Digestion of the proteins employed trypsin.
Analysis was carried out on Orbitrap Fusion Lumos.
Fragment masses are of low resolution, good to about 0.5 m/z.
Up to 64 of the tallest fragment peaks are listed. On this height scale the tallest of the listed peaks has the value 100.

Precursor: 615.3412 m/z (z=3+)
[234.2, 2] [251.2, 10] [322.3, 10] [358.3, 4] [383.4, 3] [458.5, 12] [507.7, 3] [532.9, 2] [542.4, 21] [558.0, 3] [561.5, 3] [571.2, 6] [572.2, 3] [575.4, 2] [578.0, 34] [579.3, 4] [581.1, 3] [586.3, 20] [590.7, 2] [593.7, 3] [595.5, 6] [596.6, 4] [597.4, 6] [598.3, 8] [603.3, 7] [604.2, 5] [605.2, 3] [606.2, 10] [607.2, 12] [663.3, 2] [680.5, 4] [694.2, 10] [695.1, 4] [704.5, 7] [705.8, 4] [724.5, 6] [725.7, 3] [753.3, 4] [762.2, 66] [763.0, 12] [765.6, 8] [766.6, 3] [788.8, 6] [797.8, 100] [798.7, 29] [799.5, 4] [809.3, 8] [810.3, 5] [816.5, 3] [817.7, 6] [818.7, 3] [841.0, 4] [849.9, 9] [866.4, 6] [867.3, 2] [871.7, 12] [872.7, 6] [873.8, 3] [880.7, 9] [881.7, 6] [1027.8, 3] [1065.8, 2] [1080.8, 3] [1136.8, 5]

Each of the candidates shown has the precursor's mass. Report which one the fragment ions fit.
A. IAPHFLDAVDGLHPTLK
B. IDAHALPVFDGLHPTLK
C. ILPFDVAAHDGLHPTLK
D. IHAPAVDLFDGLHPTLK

D = IHAPAVDLFDGLHPTLK.

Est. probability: 0.99
Fragment annotation: 458.5 y4 | 595.5 y5 | 765.6 y7 | 383.4 y7++ | 880.7 y8 | 1027.8 y9 | 571.2 y10++ | 762.2 y14++ | 797.8 y15++ | 578.0 y16+++ | 251.2 b2 | 322.3 b3 | 704.5 b7 | 817.7 b8 | 1136.8 b11 | 694.2 b13++ | 849.9 b16++ | 766.6 y7 iso1 | 818.7 b8 iso1 | 881.7 y8 iso1